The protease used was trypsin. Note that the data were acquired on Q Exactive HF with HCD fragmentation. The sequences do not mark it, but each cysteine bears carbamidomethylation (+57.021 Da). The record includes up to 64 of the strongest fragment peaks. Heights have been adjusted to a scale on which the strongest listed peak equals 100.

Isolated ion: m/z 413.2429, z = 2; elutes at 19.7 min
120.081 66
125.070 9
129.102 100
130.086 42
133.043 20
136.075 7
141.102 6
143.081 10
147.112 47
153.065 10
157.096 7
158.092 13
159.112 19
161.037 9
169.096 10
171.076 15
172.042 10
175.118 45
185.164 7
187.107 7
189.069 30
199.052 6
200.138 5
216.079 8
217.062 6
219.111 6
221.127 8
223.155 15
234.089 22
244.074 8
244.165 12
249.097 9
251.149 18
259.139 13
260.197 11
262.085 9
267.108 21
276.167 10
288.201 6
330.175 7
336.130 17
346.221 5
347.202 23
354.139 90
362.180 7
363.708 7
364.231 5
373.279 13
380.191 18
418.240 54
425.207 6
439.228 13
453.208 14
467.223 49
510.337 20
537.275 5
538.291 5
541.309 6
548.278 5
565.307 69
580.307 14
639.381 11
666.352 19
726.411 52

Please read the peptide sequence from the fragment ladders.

The precursor has m/z 413.2429 and charge 2+, which gives a neutral mass of 824.471 Da.

With water plus a proton (19.018) as the starting point, the y ladder from the C-terminus reads:
y1 147.112: +128.094 = K
y2 260.197: +113.085 = L/I
y3 373.279: +113.082 = L/I
y4 510.337: +137.058 = H
y5 639.381: +129.044 = E
y6 726.411: +87.030 = S
From the last y ion to the intact peptide (MH+): 99.07 = V

b ions, from the N-terminus, starting at a proton (1.007):
b2 187.107: +186.100 = a gap that fits S + V (order open)
b4 453.208: +266.101 = a gap that fits E + H (order open)
The gap from the last b ion to the whole peptide (MH+, less water) is 354.26, which corresponds to an open gap

The matched peptide is VSEHILK, calculated mass 824.476 Da. The steps do not tell L from I, so the letters chosen there are not shown by the ladders.

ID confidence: 99%
Peak identities: 129.10 [y(1)-H2O] | 130.09 [y(1)-NH3] | 147.11 [y(1)] | 159.11 [a(2)] | 169.10 [b(2)-H2O] | 187.11 [b(2)] | 260.20 [y(2)] | 336.13 [int SEH-H2O] | 354.14 [int SEH] | 362.18 [int EHI-H2O] | 363.71 [y(6)++] | 364.23 [int HIL] | 373.28 [y(3)] | 380.19 [int EHI] | 453.21 [b(4)] | 467.22 [int SEHI] | 510.34 [y(4)] | 548.28 [b(5)-H2O] | 639.38 [y(5)] | 726.41 [y(6)]